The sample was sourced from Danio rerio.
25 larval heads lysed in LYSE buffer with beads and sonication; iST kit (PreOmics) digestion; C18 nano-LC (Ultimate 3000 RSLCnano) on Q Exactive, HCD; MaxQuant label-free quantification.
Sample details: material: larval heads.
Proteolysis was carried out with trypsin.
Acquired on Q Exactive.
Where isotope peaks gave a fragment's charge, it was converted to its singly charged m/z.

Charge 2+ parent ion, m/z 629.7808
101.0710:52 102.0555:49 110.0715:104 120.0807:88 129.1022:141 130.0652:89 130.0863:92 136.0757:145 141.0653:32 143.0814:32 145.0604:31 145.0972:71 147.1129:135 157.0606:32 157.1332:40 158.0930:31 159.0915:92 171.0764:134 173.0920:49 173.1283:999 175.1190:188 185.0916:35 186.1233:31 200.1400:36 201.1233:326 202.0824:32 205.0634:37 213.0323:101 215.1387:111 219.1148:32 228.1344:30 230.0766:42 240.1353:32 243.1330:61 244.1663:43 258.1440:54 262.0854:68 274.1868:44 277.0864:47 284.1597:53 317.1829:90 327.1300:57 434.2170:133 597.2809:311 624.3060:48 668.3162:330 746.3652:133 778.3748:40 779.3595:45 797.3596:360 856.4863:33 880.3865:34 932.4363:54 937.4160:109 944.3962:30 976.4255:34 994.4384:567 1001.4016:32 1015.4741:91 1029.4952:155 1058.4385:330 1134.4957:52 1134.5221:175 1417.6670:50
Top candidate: SLGGM[Oxidation]EAYC[Carbamidomethyl]VR
Confidence: very high
Other candidates: nothing close
Modifications: oxidation on M5 and carbamidomethylation on C9; Molecular formula: C51H83N15O18S2; Calculated mass: 1257.5482 Da; Precursor mass error: -0.9 ppm; Cleavages seen: 9 of 10; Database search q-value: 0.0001; Neutral mass: 1257.547 Da; Order not fixed by the main ion series: S1-L2
Assignments:
102.0555,E immonium
136.0757,Y immonium
158.0930,y1-NH3+
173.1283,a2+
175.1190,y1+
201.1233,b2+
205.0634,internal GM[Oxidation]
228.1344,internal LGG
240.1353,b3-H2O+
258.1440,b3+
262.0854,internal GGM[Oxidation]
274.1868,y2+
277.0864,internal M[Oxidation]E
434.2170,y3+
597.2809,y4+
668.3162,y5+
797.3596,y6+
937.4160,y8-CH4SO+
944.3962,y7+
994.4384,y9-CH4SO+
1058.4385,y9+